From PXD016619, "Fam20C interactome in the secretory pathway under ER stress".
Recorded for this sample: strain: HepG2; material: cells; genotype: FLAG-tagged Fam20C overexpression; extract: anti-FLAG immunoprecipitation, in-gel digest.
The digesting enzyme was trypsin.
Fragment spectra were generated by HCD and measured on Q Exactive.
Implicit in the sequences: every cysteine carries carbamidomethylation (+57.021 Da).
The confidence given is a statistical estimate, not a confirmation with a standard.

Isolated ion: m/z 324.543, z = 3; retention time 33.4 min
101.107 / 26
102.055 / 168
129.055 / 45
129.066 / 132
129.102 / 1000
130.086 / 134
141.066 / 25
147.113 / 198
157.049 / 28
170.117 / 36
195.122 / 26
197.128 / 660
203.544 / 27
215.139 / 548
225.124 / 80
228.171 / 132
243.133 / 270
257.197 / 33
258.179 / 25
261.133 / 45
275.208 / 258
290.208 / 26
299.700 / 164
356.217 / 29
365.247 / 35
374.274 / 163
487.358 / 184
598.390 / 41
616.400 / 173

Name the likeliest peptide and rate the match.
ELLEIVKK, almost certain

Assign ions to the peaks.
immonium K = 101.11, a(1) = 102.06, y(1)-H2O = 129.10, y(1)-NH3 = 130.09, y(1) = 147.11, a(2) = 215.14, b(2)-H2O = 225.12, int VK = 228.17, b(2) = 243.13, y(2)-H2O = 257.20, y(2)-NH3 = 258.18, y(2) = 275.21, y(5)-H2O²⁺ = 299.70, b(3) = 356.22, y(6)²⁺ = 365.25, y(3) = 374.27, y(4) = 487.36, y(5)-H2O = 598.39, y(5) = 616.40

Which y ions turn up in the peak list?
y1, y2, y3, y4, y5 and y6.

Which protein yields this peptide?
S-adenosylmethionine synthase isoform type-2 (MAT2A, P31153), residues 344 to 351.

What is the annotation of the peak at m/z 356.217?
The identity of the m/z 356.217 peak is b(3): the first 3 residues (ELL), charge 1+.

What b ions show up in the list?
b2 and b3.